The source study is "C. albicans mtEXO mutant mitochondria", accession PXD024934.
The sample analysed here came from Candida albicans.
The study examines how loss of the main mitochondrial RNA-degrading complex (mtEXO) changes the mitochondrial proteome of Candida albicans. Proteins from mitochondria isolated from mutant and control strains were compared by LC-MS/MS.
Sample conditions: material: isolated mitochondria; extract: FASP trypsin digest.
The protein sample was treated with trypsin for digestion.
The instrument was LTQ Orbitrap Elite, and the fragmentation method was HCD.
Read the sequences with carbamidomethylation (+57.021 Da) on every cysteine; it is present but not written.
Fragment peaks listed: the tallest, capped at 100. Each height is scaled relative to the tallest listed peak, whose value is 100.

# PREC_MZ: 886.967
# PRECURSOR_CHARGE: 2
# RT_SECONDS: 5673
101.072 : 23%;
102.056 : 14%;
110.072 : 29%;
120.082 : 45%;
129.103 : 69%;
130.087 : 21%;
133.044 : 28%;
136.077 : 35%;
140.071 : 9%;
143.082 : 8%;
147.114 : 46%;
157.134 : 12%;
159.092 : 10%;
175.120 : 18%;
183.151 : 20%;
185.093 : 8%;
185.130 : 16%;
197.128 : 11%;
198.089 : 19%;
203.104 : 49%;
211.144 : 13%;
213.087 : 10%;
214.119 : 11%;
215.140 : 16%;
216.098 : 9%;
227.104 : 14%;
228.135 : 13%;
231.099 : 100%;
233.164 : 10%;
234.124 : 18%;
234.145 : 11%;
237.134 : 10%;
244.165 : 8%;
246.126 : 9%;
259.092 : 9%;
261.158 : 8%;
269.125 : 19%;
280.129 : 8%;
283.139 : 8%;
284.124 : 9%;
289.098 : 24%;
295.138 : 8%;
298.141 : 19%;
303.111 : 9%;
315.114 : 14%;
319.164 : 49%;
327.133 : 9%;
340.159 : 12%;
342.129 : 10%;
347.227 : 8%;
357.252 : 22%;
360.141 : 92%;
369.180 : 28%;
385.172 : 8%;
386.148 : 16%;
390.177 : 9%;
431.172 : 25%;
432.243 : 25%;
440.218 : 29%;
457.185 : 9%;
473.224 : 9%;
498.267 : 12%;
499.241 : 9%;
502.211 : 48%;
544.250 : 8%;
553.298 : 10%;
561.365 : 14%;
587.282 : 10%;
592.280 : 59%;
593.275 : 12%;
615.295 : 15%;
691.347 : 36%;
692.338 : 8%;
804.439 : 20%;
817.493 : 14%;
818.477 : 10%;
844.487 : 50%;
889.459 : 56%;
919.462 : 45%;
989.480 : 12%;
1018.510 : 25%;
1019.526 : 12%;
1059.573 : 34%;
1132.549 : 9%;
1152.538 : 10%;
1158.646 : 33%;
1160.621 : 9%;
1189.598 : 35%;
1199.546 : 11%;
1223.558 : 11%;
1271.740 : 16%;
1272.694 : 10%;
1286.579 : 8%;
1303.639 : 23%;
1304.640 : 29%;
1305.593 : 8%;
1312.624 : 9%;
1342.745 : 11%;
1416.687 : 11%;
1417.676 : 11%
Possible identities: {"AGCAAAIVSQPADTLLSK": "confident"}
Formula: C75H129N21O26S
Calculated monoisotopic mass: 1771.9138 Da
Intensity explained: 24%
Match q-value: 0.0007
Protein's organism: Candida albicans
Termini: one end was not made by the enzyme
Stretches of unproven order: A1-C3, S9-Q10, P11-D13, T14-L15
Fragment ions:
ion	m/z
y1	147.114
y2	234.145
y3	347.227
y5	561.365
y8	844.487
y10	1059.573
y11	1158.646
y12	1271.740
y13	1342.745
b3	289.098
b5	431.172
b6	502.211
b7	615.295
y1-H2O	129.103
y1-NH3	130.087
b4-H2O	342.129
a2	101.072
immonium C(cam)	133.044